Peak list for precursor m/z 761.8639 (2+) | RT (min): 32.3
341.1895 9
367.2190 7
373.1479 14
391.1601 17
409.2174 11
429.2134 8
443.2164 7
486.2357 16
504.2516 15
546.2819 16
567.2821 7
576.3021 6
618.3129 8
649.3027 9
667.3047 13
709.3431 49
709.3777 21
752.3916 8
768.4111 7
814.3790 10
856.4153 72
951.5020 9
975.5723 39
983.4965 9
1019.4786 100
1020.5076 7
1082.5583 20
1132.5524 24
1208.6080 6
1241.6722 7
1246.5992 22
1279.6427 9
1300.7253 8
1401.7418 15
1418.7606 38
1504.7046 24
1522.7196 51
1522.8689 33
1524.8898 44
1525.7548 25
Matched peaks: b(3)-H2O at 373.1479, b(3) at 391.1601, y(3) at 409.2174, b(4)-H2O at 486.2357, b(4) at 504.2516, y(4) at 546.2819, b(5)-H2O at 649.3027, b(5) at 667.3047, y(5) at 709.3431, b(6) at 814.3790, y(6) at 856.4153, y(7) at 1019.4786, y(8) at 1132.5524, y(9) at 1246.5992, precursor at 1522.7196
Top hit: EFNLYFYHFSR
Probability: 0.99
Calculated monoisotopic mass: 1521.7041 Da
Precursor mass error: +6.0 ppm
Explained intensity: 54%
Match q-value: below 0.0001
From protein: E3 ubiquitin-protein ligase UBR2 (Ubr2, Q6WKZ8)
Organism: Mus musculus
Residues whose order the peaks leave open: E1-F2, F9-R11

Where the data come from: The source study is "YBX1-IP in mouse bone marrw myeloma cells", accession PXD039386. The sample was prepared from Mus musculus. Sample details: material: bone marrow myeloma cells; treatment: immunoprecipitation with anti-YBX1 antibody; extract: YBX1 immunoprecipitate, in-gel trypsin digest. Cleavage enzyme: trypsin. Data were collected with CID fragmentation on Q Exactive HF.